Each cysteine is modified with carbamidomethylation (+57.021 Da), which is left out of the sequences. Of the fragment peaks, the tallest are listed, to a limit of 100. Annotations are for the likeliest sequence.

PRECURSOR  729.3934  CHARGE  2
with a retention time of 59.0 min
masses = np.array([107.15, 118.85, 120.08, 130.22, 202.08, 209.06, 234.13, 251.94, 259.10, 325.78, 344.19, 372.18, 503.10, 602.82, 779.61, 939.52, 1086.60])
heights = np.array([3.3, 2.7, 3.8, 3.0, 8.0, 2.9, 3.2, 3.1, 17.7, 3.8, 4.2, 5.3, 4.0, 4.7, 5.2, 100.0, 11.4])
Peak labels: imm(F) at 120.08; b2 at 202.08; b3 at 259.10; a4 at 344.19; b4 at 372.18; y9 at 939.52; y10 at 1086.60
Likeliest peptide: NSGLFPAVAPTVER (confidence 90%)
Modifications: none
Precursor error: +3.3 ppm
Explained intensity: 81%
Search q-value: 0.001
Source protein: Uncharacterized protein (GSPATT00017128001, A0DI90)
Protein positions: 131-144
Taxon: Paramecium tetraurelia
Measured neutral mass: 1456.772 Da

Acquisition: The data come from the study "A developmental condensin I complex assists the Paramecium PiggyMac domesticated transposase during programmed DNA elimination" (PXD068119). The sample was prepared from Paramecium tetraurelia. The study asks how the Paramecium PiggyMac (Pgm) domesticated transposase and its PgmL partners are targeted during programmed DNA elimination. Proximity labelling proteomes of Pgm and PgmL4a revealed condensin I subunits, and immunoprecipitations of a developmental condensin tested its physical links to the cleavage machinery. Protease: trypsin. Acquisition was done on timsTOF Pro 2.